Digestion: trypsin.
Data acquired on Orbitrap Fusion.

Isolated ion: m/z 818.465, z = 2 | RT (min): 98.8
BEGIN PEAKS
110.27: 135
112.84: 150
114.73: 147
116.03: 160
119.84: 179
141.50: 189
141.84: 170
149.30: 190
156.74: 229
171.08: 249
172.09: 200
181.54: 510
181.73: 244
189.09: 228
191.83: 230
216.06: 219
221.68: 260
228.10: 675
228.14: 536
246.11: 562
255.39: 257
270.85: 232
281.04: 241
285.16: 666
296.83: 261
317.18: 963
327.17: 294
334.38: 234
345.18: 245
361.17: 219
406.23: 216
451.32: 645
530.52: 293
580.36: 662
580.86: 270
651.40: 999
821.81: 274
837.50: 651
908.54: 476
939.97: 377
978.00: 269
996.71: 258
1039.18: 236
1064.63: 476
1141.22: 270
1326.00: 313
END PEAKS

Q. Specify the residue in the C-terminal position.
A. The residue is lysine (K).

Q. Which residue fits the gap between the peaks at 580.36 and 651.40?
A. The gap amounts to 71.04; the matching residue is alanine (A) at residue mass 71.04.

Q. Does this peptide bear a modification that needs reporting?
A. Yes, report a TMTpro tag on K14.

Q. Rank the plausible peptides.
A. TSGVVQGVASVAEK(+304.21) (prob. 99%)

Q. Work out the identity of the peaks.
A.
y1 451.32
y2 580.36
y3 651.40
y5 837.50
y6 908.54
y8 1064.63
b2 189.09
b3 246.11
b4 345.18
b2-H2O 171.08
b3-H2O 228.10
b4-H2O 327.17
a4 317.18
internal-GVA 228.14
internal-VQG 285.16

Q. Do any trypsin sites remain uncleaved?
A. No, none.

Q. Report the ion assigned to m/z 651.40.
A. The peak at m/z 651.40 is the ion y3, which here means the last 3 residues (AEK), charge 1+.

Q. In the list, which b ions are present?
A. b2, b3 and b4.

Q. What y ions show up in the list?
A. y1, y2, y3, y5, y6 and y8.